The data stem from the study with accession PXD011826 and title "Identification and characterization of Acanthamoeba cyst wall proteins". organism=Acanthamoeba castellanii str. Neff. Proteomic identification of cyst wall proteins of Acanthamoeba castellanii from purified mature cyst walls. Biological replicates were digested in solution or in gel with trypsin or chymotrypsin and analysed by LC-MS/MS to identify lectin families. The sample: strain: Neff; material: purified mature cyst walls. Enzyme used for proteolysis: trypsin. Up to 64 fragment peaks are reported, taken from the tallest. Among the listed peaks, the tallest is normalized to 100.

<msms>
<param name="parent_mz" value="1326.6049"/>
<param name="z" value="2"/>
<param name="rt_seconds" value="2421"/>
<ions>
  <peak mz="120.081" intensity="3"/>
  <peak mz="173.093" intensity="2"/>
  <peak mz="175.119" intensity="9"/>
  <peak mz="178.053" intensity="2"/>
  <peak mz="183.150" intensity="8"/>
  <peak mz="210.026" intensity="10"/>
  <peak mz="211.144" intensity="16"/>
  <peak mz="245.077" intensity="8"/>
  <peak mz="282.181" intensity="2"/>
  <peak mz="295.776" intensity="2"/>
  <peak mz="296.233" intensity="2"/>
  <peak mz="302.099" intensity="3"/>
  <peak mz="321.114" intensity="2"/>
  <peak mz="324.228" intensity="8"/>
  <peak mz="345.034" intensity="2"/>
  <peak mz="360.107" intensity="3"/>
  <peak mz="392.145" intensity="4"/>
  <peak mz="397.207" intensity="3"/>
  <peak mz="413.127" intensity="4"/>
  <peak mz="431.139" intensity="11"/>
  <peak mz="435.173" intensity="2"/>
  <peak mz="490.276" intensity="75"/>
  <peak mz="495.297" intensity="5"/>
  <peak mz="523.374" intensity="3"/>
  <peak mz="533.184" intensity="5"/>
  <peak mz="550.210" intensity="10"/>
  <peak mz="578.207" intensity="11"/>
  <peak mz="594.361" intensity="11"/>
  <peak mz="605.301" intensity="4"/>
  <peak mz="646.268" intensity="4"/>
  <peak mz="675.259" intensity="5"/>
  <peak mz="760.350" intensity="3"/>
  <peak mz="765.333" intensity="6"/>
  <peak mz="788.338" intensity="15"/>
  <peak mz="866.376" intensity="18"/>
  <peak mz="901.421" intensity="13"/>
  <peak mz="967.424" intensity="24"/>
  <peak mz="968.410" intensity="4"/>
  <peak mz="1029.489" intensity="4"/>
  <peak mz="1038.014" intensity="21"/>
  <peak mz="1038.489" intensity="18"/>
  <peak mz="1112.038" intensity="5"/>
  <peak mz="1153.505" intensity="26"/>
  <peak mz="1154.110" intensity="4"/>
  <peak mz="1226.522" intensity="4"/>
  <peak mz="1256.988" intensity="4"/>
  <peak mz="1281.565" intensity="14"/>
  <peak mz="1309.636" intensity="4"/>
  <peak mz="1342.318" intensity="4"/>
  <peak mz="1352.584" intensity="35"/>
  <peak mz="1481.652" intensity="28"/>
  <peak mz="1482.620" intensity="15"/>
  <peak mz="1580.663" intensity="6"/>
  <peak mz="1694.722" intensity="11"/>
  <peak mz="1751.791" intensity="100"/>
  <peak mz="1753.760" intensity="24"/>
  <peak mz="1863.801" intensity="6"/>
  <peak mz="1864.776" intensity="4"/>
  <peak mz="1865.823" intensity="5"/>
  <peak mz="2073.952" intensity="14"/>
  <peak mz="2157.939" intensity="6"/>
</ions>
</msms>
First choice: ADDEFPLIGNVEAQWTTC(+57.02)DPFAR
Assignment confidence: 99%
PTMs: carbamidomethylation on C18
Formula: C117H170N30O39S
Error: -0.4 ppm
Share of listed intensity explained: 73%
Bonds covered: 16 of 22
Organism: Acanthamoeba castellanii
Measured neutral mass: 2651.195 Da
Residues the ladder does not order: A1-D3, G9-V11, P20-A22
Peak identities:
175.12	y1
490.28	y4
605.30	y5
765.33	y6
866.38	y7
967.42	y8
1153.51	y9
1281.57	y10
1352.58	y11
1481.65	y12
1751.79	y15
1038.01	y18++
302.10	b3
431.14	b4
578.21	b5
675.26	b6
788.34	b7
901.42	b8
1029.49	y18-NH3++
413.13	b4-H2O
550.21	a5
760.35	a7
183.15	int(PL-CO)
211.14	int(PL)
245.08	int(DE)
324.23	int(PLI)
392.15	int(DEF)
594.36	int(PLIGNV)
120.08	imm. F